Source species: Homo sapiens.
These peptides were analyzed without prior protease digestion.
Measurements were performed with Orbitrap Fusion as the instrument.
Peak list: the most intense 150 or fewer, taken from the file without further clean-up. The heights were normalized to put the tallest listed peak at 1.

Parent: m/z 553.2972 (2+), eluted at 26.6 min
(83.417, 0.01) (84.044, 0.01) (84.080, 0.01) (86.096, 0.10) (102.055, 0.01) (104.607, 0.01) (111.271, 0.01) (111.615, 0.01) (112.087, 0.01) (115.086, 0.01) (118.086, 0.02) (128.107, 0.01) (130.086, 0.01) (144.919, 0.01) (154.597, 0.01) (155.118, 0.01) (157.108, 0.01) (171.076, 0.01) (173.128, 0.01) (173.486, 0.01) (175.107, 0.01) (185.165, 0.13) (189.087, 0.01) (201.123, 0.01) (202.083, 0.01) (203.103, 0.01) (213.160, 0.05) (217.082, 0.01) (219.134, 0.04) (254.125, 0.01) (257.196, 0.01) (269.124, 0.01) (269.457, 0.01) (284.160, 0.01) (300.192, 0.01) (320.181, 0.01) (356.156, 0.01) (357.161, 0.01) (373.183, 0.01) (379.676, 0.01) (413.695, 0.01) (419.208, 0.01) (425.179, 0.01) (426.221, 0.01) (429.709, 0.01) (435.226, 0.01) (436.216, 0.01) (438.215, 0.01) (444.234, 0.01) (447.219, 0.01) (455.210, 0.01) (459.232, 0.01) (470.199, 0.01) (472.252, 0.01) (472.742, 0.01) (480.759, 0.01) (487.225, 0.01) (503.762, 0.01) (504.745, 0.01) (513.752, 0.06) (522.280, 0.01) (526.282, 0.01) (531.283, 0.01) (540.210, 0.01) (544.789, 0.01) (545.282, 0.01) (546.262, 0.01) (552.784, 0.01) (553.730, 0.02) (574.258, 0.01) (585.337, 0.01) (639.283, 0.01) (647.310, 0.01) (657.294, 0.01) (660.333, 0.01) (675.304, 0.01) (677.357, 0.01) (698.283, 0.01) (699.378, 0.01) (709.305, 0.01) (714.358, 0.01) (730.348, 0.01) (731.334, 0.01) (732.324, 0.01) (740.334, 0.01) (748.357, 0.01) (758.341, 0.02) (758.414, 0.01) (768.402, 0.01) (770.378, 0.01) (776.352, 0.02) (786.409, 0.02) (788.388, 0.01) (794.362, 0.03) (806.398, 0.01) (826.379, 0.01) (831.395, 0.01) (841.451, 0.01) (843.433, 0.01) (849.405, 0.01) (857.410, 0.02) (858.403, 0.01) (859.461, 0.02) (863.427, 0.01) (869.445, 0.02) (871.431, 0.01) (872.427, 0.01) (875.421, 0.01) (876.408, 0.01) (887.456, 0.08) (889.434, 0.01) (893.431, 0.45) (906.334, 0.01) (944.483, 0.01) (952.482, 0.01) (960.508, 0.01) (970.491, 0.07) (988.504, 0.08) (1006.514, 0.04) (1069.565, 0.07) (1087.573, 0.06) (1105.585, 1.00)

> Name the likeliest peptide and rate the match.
{"VISERNSTTV": "99%"}

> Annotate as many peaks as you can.
y1 at 118.086, y2 at 219.134, y3 at 320.181, y6 at 677.357, y7 at 806.398, y8 at 893.431, y8²⁺ at 447.219, y9 at 1006.514, y9²⁺ at 503.762, b2 at 213.160, b3 at 300.192, b5 at 585.337, b6 at 699.378, b7 at 786.409, b8 at 887.456, b8²⁺ at 444.234, b9 at 988.504, y2-H2O at 201.123, y6-NH3 at 660.333, y7-H2O at 788.388, y8-H2O at 875.421, y8-NH3 at 876.408, y8-H2O²⁺ at 438.215, b7-H2O at 768.402, b8-H2O at 869.445, b8-H2O²⁺ at 435.226, b9-H2O at 970.491, a2 at 185.165, a7 at 758.414, a8 at 859.461, a9 at 960.508, parent at 1105.585, int. ST-H2O at 171.076, int. TT-CO at 175.107, int. ST at 189.087, int. NS at 202.083, int. TT at 203.103, int. SE at 217.082, int. SER at 373.183, int. RNST at 459.232, int. SERN at 487.225, imm E-H2O at 84.044, imm L/I at 86.096, imm E at 102.055, imm R-NH3 at 112.087

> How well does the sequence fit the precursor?
Since the calculated m/z is 553.2960, the error works out to +2.1 ppm.

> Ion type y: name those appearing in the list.
y1, y2, y3, y6, y7, y8 and y9.